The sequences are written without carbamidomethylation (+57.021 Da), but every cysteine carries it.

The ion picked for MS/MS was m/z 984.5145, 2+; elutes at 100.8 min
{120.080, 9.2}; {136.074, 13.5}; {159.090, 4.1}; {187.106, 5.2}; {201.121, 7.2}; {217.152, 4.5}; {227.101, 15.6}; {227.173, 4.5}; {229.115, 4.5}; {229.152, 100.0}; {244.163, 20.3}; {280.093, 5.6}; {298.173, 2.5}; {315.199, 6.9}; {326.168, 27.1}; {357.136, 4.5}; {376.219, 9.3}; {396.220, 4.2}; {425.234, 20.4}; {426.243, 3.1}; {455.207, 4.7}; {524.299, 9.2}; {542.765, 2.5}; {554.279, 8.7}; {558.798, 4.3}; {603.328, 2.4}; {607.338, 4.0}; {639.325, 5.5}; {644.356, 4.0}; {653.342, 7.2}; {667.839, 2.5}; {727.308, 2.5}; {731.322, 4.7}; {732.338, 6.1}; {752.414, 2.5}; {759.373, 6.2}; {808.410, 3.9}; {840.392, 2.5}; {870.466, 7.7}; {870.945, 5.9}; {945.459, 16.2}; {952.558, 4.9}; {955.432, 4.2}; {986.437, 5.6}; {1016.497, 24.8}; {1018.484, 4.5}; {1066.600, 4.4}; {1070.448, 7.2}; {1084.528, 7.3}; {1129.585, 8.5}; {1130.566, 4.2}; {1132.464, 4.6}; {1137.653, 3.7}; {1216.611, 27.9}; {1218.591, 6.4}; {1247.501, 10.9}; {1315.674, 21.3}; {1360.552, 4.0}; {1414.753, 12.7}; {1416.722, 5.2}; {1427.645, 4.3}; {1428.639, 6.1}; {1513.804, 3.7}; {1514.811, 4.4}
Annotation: 1216.611 (y11), 326.168 (b3), 1016.497 (y9), 1315.674 (y12), 425.234 (PEVV internal), 244.163 (y2), 945.459 (y8), 1414.753 (y13), 554.279 (b5), 1129.585 (y10), 870.466 (y16++), 201.121 (a2), 653.342 (b6), 315.199 (y3), 759.373 (y7), 455.207 (b4), 229.115 (b2), 1514.811 (y14 13C), 159.090 (immonium W), 644.356 (y6), 1513.804 (y14), 752.414 (b7), 298.173 (a3)
Peptide call: DIPEVVVSLAWDESLAPK, 99%
Modified residues: none | Error: -5.4 ppm | Observed mass: 1967.014 Da | Specificity: one end was not made by the enzyme

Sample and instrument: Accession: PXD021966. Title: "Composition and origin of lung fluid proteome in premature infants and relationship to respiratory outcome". Organism of origin: Homo sapiens. Conditions of this sample: material: tracheal aspirate; clinical group: intubated premature infant with lung injury. The proteins underwent trypsin digestion. Acquired on Q Exactive with HCD.